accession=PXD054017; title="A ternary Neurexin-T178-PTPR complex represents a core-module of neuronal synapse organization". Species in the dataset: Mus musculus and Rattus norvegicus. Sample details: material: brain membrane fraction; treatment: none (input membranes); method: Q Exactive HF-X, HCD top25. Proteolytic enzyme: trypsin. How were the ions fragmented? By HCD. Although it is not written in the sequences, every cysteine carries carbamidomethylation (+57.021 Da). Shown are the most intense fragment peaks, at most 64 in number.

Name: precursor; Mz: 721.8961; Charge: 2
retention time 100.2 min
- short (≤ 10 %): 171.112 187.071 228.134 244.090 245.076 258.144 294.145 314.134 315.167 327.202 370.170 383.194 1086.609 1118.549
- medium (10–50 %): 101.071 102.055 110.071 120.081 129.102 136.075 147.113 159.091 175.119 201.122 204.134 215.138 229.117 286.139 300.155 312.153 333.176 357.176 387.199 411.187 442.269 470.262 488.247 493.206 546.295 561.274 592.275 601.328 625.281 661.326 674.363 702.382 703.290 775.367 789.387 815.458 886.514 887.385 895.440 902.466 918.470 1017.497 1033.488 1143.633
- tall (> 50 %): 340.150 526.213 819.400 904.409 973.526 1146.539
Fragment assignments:
- 175.119: y1 +R
- 387.199: y3 +PD
- 488.247: y4 +T
- 601.328: y5 +I
- 702.382: y6 +T
- 815.458: y7 +L
- 973.526: y9 +SA
- 1086.609: y10 +I
- 1143.633: y11 +G
- 187.071: b2 +AD
- 300.155: b3 +I
- 357.176: b4 +G
- 470.262: b5 +I
- 370.170: y3-NH3
- 442.269: a5
- 258.144: internal GIS
- 286.139: internal DIG
- 314.134: internal TPD
Suggested sequence: ADIGISALTITPDR [99%]
Calculated mass: 1441.7777 Da
Precursor mass error: -0.0 ppm
Matched intensity: 30%
Measured neutral mass: 1441.778 Da